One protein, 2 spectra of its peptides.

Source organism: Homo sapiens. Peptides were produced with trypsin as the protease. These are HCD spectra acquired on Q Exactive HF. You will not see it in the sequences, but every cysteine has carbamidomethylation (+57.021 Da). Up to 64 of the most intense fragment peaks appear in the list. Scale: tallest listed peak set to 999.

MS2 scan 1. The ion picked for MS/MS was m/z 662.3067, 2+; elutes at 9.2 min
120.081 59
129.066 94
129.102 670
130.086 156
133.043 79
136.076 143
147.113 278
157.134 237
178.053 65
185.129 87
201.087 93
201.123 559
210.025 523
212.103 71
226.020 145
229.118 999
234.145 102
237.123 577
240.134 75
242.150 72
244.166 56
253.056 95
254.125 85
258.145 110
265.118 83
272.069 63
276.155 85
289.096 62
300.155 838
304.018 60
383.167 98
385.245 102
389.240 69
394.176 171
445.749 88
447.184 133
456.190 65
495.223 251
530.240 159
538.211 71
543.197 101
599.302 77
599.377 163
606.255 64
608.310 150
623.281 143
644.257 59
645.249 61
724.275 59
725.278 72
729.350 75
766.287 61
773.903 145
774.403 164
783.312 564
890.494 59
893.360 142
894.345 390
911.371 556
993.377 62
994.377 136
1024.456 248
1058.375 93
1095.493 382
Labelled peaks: 129.102 [y1-H2O], 130.086 [y1-NH3], 133.043 [C(cam) immonium], 147.113 [y1], 157.134 [int(AI-CO)], 185.129 [int(AI)], 201.087 [int(EA)], 201.123 [a2], 229.118 [b2], 234.145 [y2], 242.150 [int(IQ)], 289.096 [int(QC)], 300.155 [b3], 394.176 [y3], 447.184 [y7-H2O++], 456.190 [y7++], 495.223 [y4], 530.240 [int(IQCQ)], 606.255 [y5-NH3], 623.281 [y5], 766.287 [y6-NH3], 783.312 [y6], 893.360 [y7-H2O], 894.345 [y7-NH3], 911.371 [y7], 1024.456 [y8], 1095.493 [y9]
Candidate peptides:
  VEAIQCQTCSK: 0.99

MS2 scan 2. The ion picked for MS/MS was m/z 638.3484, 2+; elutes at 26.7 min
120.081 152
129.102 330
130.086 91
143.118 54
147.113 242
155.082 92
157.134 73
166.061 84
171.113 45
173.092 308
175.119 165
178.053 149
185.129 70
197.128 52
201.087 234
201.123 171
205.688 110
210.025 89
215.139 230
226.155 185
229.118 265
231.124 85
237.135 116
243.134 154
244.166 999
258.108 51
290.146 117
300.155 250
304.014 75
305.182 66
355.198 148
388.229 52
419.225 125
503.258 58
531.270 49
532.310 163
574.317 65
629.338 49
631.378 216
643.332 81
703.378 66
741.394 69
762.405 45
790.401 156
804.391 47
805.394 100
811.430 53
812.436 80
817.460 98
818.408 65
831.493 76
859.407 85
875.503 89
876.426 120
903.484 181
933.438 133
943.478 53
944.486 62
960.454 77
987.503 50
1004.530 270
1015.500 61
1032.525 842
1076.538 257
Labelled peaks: 120.081 [F immonium], 129.102 [y1-H2O], 130.086 [y1-NH3], 147.113 [y1], 226.155 [y2-H2O], 237.135 [b2-NH3], 244.166 [y2], 355.198 [y3-H2O], 503.258 [y8-NH3++], 629.338 [prec-H2O++], 643.332 [b5], 762.405 [a6], 790.401 [b6], 903.484 [b7], 1004.530 [y8-H2O], 1015.500 [b8-NH3], 1032.525 [b8]
Candidate peptides:
  RPNFQFLEPK: 0.99
Probably mixed in: AEGDSWVLNGTK, charge 2, m/z 638.81; its peaks: 201.087 [b2], 258.108 [b3], 305.182 [y3], 419.225 [y4], 532.310 [y5], 631.378 [y6], 817.460 [y7], 1076.538 [y10]

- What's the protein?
  Protein ZAR1-like (ZAR1L, A6NP61).

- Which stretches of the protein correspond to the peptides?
  RPNFQFLEPK (214-223), VEAIQCQTCSK (268-278).

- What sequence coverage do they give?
  covered=21; length=321 residues; coverage=7%